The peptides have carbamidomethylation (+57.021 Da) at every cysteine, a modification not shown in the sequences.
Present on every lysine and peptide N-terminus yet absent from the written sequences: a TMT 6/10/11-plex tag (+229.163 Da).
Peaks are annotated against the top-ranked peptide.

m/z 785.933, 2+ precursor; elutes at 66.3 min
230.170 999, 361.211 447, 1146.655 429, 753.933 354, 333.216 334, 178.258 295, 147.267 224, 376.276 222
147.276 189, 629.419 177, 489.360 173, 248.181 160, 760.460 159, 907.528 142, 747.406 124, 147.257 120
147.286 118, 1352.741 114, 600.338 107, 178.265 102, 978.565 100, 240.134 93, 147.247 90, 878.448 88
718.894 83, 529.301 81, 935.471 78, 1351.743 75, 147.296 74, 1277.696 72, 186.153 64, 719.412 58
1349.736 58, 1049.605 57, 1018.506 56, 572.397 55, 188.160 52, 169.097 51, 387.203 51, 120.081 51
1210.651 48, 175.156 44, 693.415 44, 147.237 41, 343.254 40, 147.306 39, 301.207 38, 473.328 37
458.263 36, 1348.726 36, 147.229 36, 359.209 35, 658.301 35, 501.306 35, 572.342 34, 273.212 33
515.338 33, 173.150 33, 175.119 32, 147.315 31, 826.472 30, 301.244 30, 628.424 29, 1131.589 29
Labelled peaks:
376.276: y(1) +K
489.360: y(2) +L
693.415: y(4) +GM(ox)
1210.651: y(9)
361.211: b(1) +M
458.263: b(2) +P
529.301: b(3) +A
600.338: b(4) +A
747.406: b(5) +F
878.448: b(6) +M
935.471: b(7) +G
572.397: y(3)-CH4SO
629.419: y(4)-CH4SO
760.460: y(5)-CH4SO
907.528: y(6)-CH4SO
978.565: y(7)-CH4SO
1049.605: y(8)-CH4SO
1146.655: y(9)-CH4SO
1018.506: b(8)-CH4SO
1131.589: b(9)-CH4SO
333.216: a(1)
501.306: a(3)
572.342: a(4)
719.412: a(5)
753.933: precursor-CH4SO²⁺
240.134: int(PAA)
387.203: int(PAAF)
120.081: imm. F
230.170: intact tag
Leading candidate: MPAAFMGM(ox)LK
Probability correct: 99%
Mods: oxidation on M8; Explained intensity: 64%; Bond coverage: 9 of 9; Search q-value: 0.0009; Neutral mass: 1569.851 Da

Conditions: The sample is from Cricetulus griseus. The study compares the proteomes of antibody-producing Chinese hamster lung (CHL-YN) cells, antibody-producing CHO-K1 cells and Chinese hamster lung tissue. The aim is to find which features of the fast-growing CHL-YN host come from the tissue and which are unique to the cell line. Biological triplicates of each group were TMT10plex-labelled, pooled and fractionated into 24 fractions, so each run holds all groups. Experimental condition: tmt channels: CHO-K1-IgG cells, CHL-YN-IgG cells, lung tissue (triplicates); fraction: 23. The proteins had been digested by trypsin. Peptides were fragmented with HCD and the spectra were recorded on Orbitrap Fusion Lumos.